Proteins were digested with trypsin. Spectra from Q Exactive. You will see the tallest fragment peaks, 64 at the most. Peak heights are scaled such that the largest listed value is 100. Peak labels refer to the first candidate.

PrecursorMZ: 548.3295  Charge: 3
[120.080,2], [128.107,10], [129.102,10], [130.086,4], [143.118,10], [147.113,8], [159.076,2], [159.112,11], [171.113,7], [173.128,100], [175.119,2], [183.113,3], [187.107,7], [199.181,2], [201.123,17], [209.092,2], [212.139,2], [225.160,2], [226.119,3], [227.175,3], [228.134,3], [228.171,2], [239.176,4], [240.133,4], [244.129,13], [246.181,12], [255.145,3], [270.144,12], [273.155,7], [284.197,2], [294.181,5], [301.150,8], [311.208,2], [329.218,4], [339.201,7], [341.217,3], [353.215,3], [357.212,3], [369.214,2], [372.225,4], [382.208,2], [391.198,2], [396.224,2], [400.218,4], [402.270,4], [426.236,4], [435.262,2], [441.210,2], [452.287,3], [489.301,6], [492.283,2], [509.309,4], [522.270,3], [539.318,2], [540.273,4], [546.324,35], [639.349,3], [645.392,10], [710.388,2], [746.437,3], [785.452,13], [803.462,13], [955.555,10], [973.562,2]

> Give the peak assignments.
y1: 147.113
y2: 246.181
y3++: 173.128
y4: 402.270
y5: 489.301
y6: 546.324
y7: 645.392
y8: 746.437
y9: 803.462
y11: 973.562
b2: 201.123
y1-H2O: 129.102
y1-NH3: 130.086
y2-H2O: 228.171
y9-H2O: 785.452
y11-H2O: 955.555
b2-H2O: 183.113
b3-H2O: 270.144
b4-H2O: 369.214
b5-H2O: 426.236
b6-H2O: 539.318
int(GL-CO): 143.118
int(GT): 159.076
int(SV-CO): 159.112
int(GL): 171.113
int(SV): 187.107
int(LL-CO): 199.181
int(SVG-H2O): 226.119
int(LL): 227.175
int(GLG): 228.134
int(SVG): 244.129
int(GLL): 284.197
int(VGSG): 301.150
int(GLLG): 341.217
int(ISVG): 357.212

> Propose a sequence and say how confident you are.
{"SISVGLLGLGTVGSGVVK": "firm"}

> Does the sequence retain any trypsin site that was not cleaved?
No missed sites.

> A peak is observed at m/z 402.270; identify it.
m/z 402.270, ion y4, the last 4 residues (GVVK), charge 1+.